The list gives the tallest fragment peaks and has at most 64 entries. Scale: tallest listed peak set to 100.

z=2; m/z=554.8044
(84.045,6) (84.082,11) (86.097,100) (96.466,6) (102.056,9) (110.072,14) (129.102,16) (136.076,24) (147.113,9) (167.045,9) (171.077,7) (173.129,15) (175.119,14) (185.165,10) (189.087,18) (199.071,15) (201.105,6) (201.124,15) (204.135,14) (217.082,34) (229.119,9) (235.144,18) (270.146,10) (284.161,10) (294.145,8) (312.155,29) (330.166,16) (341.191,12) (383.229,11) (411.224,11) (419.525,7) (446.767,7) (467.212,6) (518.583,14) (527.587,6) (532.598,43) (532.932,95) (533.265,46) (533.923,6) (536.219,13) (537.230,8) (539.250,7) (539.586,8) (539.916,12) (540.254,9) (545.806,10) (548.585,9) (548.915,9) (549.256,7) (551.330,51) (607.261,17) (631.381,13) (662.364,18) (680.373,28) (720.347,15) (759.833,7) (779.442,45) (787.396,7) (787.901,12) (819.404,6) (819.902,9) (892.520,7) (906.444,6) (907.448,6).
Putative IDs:
1. ESIVEPLHGK | 0.99
Modifications: none; Theoretical neutral mass: 1107.5924 Da; Mass error: +1.6 ppm; Cleavages seen: 7 of 9; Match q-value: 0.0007; From protein: Ribosomal RNA-processing protein 40 (WBGene00278534, A0A2A6C4Z9); Location: 302-311; Measured neutral mass: 1107.594 Da; Order not fixed by the main ion series: E1-S2, P6-L7
Fragment annotation:
(84.045,6)[immonium E-H2O] (84.082,11)[immonium K-NH3] (86.097,100)[immonium L/I] (96.466,6)[?] (102.056,9)[a1] (110.072,14)[immonium H] (129.102,16)[y1-H2O] (136.076,24)[?] (147.113,9)[y1] (167.045,9)[?] (171.077,7)[?] (173.129,15)[int(SI-CO)] (175.119,14)[?] (185.165,10)[?] (189.087,18)[a2] (199.071,15)[b2-H2O] (201.105,6)[?] (201.124,15)[int(SI)] (204.135,14)[y2] (217.082,34)[b2] (229.119,9)[int(VE)] (235.144,18)[?] (270.146,10)[?] (284.161,10)[?] (294.145,8)[?] (312.155,29)[b3-H2O] (330.166,16)[b3] (341.191,12)[y3] (383.229,11)[?] (411.224,11)[b4-H2O] (419.525,7)[?] (446.767,7)[y8²⁺] (467.212,6)[?] (518.583,14)[?] (527.587,6)[?] (532.598,43)[?] (532.932,95)[?] (533.265,46)[?] (533.923,6)[?] (536.219,13)[?] (537.230,8)[?] (539.250,7)[?] (539.586,8)[?] (539.916,12)[?] (540.254,9)[?] (545.806,10)[?] (548.585,9)[?] (548.915,9)[?] (549.256,7)[?] (551.330,51)[y5] (607.261,17)[?] (631.381,13)[?] (662.364,18)[y6-H2O] (680.373,28)[y6] (720.347,15)[?] (759.833,7)[?] (779.442,45)[y7] (787.396,7)[?] (787.901,12)[?] (819.404,6)[?] (819.902,9)[?] (892.520,7)[y8] (906.444,6)[?] (907.448,6)[?].

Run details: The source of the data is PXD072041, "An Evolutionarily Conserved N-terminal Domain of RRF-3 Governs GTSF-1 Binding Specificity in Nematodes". Species listed for the study: Caenorhabditis briggsae and Pristionchus pacificus. Recorded for this sample: material: whole animals (gravid adults); genotype: wild type; treatment: IgG control (rabbit IgG); time: adult; extract: immunoprecipitation. The enzyme used for digestion was trypsin. Peptides were fragmented with HCD and the spectra were recorded on Q Exactive Plus.